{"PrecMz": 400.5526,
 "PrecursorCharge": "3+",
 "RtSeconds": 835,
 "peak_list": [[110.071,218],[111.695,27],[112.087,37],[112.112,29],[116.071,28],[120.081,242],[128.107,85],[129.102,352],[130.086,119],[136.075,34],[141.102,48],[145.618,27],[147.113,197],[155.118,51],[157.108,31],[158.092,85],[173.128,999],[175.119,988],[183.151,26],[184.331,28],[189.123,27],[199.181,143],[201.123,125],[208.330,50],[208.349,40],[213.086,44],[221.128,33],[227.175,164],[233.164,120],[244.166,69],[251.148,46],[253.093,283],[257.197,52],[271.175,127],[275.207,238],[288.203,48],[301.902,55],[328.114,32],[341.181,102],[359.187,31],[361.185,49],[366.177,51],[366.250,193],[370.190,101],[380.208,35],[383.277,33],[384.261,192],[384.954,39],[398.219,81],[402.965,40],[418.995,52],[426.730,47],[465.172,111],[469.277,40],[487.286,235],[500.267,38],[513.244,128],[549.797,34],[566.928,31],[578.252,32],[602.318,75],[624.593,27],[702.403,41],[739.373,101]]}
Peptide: TVFLHDPDKK
Estimated probability: 99%
Alternatives: none close
Chemical formula: C55H86N14O16
Theoretical neutral mass: 1198.6346 Da
Explained intensity: 52%
Precursor neutral mass: 1198.636 Da
Fragment annotation:
* 110.071 = imm. H
* 120.081 = imm. F
* 129.102 = y1-H2O
* 130.086 = y1-NH3
* 147.113 = y1
* 173.128 = a2
* 201.123 = b2
* 257.197 = y2-H2O
* 275.207 = y2
* 328.114 = DPD internal
* 341.181 = PDK internal
* 361.185 = y6-H2O 2+
* 366.177 = LHD internal
* 370.190 = y6 2+
* 398.219 = FLH internal
* 426.730 = y7 2+
* 465.172 = HDPD internal
* 469.277 = y4-H2O
* 487.286 = y4
* 500.267 = y8 2+
* 513.244 = FLHD internal
* 549.797 = y9 2+
* 602.318 = y5
* 739.373 = y6

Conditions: The digestion used trypsin. The instrument was Q Exactive, and the fragmentation method was HCD.